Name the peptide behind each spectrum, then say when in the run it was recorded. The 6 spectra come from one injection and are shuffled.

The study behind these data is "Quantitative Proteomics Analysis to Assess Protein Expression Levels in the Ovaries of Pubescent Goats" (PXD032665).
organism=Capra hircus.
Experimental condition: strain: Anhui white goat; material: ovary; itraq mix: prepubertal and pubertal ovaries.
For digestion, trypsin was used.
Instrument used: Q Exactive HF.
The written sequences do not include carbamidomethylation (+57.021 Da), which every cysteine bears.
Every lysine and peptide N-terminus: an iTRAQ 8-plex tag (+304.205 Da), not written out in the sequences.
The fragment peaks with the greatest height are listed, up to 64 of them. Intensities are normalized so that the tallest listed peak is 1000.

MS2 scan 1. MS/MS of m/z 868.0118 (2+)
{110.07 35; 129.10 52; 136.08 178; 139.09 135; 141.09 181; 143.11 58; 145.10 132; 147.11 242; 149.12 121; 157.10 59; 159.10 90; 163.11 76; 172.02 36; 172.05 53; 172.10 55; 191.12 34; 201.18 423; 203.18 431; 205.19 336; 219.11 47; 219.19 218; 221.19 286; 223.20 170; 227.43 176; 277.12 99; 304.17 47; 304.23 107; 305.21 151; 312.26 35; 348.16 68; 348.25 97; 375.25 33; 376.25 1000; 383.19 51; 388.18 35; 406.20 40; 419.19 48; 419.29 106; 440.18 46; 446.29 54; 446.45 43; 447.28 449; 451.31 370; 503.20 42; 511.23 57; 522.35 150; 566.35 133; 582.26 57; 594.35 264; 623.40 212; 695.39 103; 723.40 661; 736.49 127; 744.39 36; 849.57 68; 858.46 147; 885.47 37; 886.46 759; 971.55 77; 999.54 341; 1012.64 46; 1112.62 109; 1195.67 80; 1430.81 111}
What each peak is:
451.31  y1+ +K
522.35  y2+ +A
623.40  y3+ +T
736.49  y4+ +I
849.57  y5+ +I
1012.64  y6+ +Y
376.25  b1+ +A
447.28  b2+ +A
594.35  b3+ +F
723.40  b4+ +E
886.46  b5+ +Y
999.54  b6+ +I
1112.62  b7+ +I
1195.67  b8-H2O+
348.25  a1+
419.29  a2+
566.35  a3+
695.39  a4+
858.46  a5+
191.12  internal AF-CO
219.11  internal AF
277.12  internal FE
348.16  internal AFE
388.18  internal EYI-H2O
406.20  internal EYI
440.18  internal FEY
136.08  Imm-Y
305.21  intact tag
Best hit: AAFEYIITAK 0.99
RT (min): 50.3

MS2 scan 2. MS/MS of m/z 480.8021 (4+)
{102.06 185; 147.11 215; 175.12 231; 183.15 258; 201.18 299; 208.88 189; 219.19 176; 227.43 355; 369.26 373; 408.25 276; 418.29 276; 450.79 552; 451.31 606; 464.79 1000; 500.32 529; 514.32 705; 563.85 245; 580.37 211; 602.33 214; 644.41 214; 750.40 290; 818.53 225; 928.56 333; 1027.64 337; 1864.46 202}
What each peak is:
408.25  b4++
928.56  b5+ +L
464.79  b5++
1027.64  b6+ +V
514.32  b6++
563.85  b7++ +V
102.06  Imm-E
Best hit: WRPALVVLTEK 0.98
RT (min): 47.9

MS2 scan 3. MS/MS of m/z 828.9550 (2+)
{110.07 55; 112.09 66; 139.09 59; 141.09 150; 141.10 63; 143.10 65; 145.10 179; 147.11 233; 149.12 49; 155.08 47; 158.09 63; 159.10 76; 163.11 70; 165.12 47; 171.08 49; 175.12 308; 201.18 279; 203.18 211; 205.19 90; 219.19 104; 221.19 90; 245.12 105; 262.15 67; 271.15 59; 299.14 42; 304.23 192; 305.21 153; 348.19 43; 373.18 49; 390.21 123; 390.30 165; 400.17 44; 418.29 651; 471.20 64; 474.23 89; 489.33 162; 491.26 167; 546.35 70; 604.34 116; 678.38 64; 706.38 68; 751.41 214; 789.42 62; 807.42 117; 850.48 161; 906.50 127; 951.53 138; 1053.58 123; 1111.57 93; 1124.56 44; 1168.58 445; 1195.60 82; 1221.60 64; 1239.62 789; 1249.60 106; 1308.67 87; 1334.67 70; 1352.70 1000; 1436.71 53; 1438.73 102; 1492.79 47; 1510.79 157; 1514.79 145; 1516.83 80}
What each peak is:
175.12  y1+ +R
262.15  y2+ +S
390.21  y4+ +GA
491.26  y5+ +T
604.34  y6+ +I
751.41  y7+ +F
850.48  y8+ +V
951.53  y9+ +T
1111.57  y10+ +C
1168.58  y11+ +G
1239.62  y12+ +A
418.29  b1+ +L
489.33  b2+ +A
546.35  b3+ +G
706.38  b4+ +C
807.42  b5+ +T
906.50  b6+ +V
1053.58  b7+ +F
158.09  y1-NH3+
245.12  y2-NH3+
373.18  y4-NH3+
474.23  y5-NH3+
1221.60  y12-H2O+
789.42  b5-H2O+
390.30  a1+
348.19  internal TVF
112.09  Imm-R-NH3
Best hit: LAGCTVFITGASR 0.99
RT (min): 45.5

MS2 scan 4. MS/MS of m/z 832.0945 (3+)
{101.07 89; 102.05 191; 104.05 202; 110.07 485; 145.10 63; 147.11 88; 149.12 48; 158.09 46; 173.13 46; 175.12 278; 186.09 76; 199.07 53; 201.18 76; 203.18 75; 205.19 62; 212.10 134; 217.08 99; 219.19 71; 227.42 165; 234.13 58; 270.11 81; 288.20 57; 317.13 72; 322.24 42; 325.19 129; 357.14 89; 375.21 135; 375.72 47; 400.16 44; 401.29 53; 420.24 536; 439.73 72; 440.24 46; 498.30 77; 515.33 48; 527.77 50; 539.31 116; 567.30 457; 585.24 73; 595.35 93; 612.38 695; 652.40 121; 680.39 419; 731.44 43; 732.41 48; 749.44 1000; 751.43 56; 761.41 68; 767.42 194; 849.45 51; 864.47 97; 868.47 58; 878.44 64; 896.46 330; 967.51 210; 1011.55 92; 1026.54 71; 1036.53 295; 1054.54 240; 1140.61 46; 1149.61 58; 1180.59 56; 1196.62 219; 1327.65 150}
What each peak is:
175.12  y1+ +R
288.20  y2+ +I
401.29  y3+ +I
515.33  y4+ +N
612.38  y5+ +P
749.44  y6+ +H
864.47  y7+ +D
1011.55  y8+ +F
1196.62  y10+ +GQ
1327.65  y11+ +M
420.24  b1+ +D
567.30  b2+ +F
680.39  b3+ +L
767.42  b4+ +S
896.46  b5+ +E
967.51  b6+ +A
1054.54  b7+ +S
158.09  y1-NH3+
498.30  y4-NH3+
595.35  y5-NH3+
732.41  y6-NH3+
1036.53  b7-H2O+
1149.61  b8-H2O+
539.31  a2+
652.40  a3+
868.47  a5+
1026.54  a7+
186.09  internal GQ
199.07  internal SE-H2O
212.10  internal PN
217.08  internal SE
317.13  internal MGQ
325.19  internal PNI
101.07  Imm-Q
102.05  Imm-E
104.05  Imm-M
110.07  Imm-H
Best hit: DFLSEASIMGQFDHPNIIR 0.99
RT (min): 54.9

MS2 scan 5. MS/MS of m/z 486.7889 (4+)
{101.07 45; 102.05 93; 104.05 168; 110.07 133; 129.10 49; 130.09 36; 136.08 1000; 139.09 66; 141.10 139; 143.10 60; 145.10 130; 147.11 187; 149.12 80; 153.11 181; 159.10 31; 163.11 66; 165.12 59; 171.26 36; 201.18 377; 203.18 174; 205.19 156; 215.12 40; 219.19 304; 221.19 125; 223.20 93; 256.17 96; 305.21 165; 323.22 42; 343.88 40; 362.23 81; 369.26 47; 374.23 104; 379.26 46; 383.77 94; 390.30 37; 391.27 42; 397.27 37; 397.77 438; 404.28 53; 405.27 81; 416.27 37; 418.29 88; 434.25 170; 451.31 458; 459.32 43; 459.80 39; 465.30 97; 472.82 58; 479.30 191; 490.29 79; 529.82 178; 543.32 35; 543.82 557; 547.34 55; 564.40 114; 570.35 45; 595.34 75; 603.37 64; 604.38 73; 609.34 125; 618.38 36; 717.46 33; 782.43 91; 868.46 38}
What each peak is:
451.31  y1+ +K
564.40  y2+ +L
362.23  b1+ +G
397.77  b2++ +K
479.30  b3++ +Y
543.82  b4++ +E
609.34  b5++ +M
102.05  Imm-E
104.05  Imm-M
136.08  Imm-Y
305.21  intact tag
Best hit: GKYEMYLK 0.99
RT (min): 35.5

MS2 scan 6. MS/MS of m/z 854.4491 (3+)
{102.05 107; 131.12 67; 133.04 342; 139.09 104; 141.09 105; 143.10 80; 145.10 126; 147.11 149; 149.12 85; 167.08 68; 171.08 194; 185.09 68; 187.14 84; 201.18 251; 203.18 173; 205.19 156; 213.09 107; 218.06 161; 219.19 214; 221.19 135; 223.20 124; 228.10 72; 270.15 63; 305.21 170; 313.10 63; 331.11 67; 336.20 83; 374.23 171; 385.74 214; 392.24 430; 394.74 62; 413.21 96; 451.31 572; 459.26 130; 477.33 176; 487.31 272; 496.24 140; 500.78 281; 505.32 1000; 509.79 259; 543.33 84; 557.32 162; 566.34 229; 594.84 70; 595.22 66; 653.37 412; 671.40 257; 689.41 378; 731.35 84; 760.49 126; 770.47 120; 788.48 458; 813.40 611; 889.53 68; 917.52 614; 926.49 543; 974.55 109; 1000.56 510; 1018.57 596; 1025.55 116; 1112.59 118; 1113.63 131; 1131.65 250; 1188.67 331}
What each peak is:
451.31  y1+ +K
566.34  y2+ +D
653.37  y3+ +S
813.40  y4+ +C
926.49  y5+ +I
1025.55  y6+ +V
1112.59  y7+ +S
392.24  b1+ +S
505.32  b2+ +L
689.41  b4+ +PS
788.48  b5+ +V
917.52  b6+ +E
1018.57  b7+ +T
1131.65  b8+ +L
1188.67  b9+ +G
487.31  b2-H2O+
671.40  b4-H2O+
770.47  b5-H2O+
1000.56  b7-H2O+
1113.63  b8-H2O+
477.33  a2+
760.49  a5+
889.53  a6+
167.08  internal PS-H2O
185.09  internal PS
218.06  internal GC
102.05  Imm-E
133.04  Imm-C(cam)
Best hit: SLPSVETLGCTSVICSDK 0.99
RT (min): 46.7